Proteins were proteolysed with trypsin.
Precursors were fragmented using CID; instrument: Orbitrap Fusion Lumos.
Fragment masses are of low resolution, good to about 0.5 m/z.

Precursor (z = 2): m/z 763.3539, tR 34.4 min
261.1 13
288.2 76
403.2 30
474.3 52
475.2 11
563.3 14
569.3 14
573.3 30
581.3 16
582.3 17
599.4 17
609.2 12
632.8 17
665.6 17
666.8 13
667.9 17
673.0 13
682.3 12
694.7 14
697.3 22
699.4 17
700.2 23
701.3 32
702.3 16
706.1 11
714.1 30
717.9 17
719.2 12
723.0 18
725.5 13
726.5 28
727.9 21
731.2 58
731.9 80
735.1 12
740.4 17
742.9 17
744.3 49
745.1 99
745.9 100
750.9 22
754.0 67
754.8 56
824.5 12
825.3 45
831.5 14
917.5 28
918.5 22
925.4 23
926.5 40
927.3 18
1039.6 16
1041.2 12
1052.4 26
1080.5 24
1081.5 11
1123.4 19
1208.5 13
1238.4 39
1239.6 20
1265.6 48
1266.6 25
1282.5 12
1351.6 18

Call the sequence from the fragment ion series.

In neutral form, the 2+ precursor at m/z 763.3539 has a mass of 1524.693 Da.

y ions read from the C-terminal end; the starting point is water plus a proton (19.018):
y2 288.2: +269.2 = a gap that fits L/I + R (order open)
y3 403.2: +115.0 = D
y4 474.3: +71.1 = A
y5 573.3: +99.0 = V
y6 701.3: +128.0 = K/Q
y8 917.5: +216.2 = a gap that fits C + L/I, or D + T, or E + S (order open)
y9 1080.5: +163.0 = maybe Y
y10 1208.5: +128.0 = K/Q
y11 1265.6: +57.1 = G
Last y -> MH+ (whole peptide): 260.1 = a gap that fits E + M, or F + L/I, or L/I + M(+15.99), or P + Y (order open)

b ions in order from the N-terminus, measured from a proton (1.007):
b2 261.1: +260.1 = a gap that fits E + M, or F + L/I, or L/I + M(+15.99), or P + Y (order open)
b? 609.2: +348.1 = unidentified residues
b? 825.3: +216.1 = a gap that fits C + L/I, or D + T, or E + S (order open)
b? 1052.4: +227.1 = a gap that fits A + R, or K/Q + V, or L/I + N (order open)
b? 1123.4: +71.0 = A
b? 1238.4: +115.0 = D
b? 1351.6: +113.2 = L/I
Mass difference, last b ion to MH+ minus H2O: 156.1 = R

These singly charged ions give only part of the sequence: <gap 260.1>G(K/Q)<gap 163.0><gap 216.1>(K/Q)VADLR. L stands for leucine or isoleucine, which have the same mass.

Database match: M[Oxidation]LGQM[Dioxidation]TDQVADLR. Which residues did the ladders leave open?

M[Oxidation]L weighs 260.119, for the gap of 260.1.
M[Dioxidation] weighs 163.030, for the gap of 163.0.
TD weighs 216.075, for the gap of 216.1.
Calculated mass 1524.691 Da; observed 1524.693 Da.

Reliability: good
Matched peaks: 261.1 -> b2, 288.2 -> y2, 403.2 -> y3, 474.3 -> y4, 475.2 -> y4 M+1, 573.3 -> y5, 581.3 -> a5, 609.2 -> b5, 682.3 -> a6, 701.3 -> y6, 702.3 -> y6 M+1, 754.0 -> prec-H2O++, 825.3 -> b7, 917.5 -> y8, 1052.4 -> b9, 1080.5 -> y9, 1081.5 -> y9 M+1, 1123.4 -> b10, 1208.5 -> y10, 1238.4 -> b11, 1239.6 -> b11 M+1, 1265.6 -> y11, 1266.6 -> y11 M+1, 1351.6 -> b12